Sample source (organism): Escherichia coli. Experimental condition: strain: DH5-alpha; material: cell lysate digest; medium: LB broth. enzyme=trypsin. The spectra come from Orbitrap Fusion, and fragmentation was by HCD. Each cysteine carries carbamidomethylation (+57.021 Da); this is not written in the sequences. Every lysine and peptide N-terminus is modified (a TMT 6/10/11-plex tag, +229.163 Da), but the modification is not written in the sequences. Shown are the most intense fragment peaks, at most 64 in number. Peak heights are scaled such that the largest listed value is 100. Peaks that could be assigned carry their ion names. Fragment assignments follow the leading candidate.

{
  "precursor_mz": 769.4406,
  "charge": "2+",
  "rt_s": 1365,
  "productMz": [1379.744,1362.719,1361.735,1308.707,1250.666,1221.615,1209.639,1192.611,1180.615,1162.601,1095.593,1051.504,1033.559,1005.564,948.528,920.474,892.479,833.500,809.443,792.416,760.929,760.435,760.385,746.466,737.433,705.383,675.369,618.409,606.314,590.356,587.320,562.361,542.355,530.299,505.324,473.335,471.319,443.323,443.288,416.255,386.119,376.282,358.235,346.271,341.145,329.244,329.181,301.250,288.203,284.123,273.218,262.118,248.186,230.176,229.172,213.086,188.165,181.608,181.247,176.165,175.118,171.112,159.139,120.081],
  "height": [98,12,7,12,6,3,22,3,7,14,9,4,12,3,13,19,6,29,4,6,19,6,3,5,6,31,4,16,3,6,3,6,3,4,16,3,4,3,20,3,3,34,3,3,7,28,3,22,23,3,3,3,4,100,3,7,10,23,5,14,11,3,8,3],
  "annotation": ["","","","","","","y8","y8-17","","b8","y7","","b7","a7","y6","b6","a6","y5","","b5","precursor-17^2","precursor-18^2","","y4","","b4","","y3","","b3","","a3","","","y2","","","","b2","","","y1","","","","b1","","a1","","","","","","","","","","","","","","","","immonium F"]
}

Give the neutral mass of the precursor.
1536.867 Da, from (m/z − 1.00728) × 2.

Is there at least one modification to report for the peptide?
None.

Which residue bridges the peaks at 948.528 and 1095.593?
A gap of 147.065 fits phenylalanine (F), residue mass 147.068.

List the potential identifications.
VNFDSQLEK
Certainty: confident, 99%
Also possible: none in contention

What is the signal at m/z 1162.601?
The signal at m/z 1162.601 corresponds to b8, namely the first 8 residues (VNFDSQLE), charge 1+.

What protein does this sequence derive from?
Uncharacterized protein YjaG (yjaG, P32680), residues 66 to 74.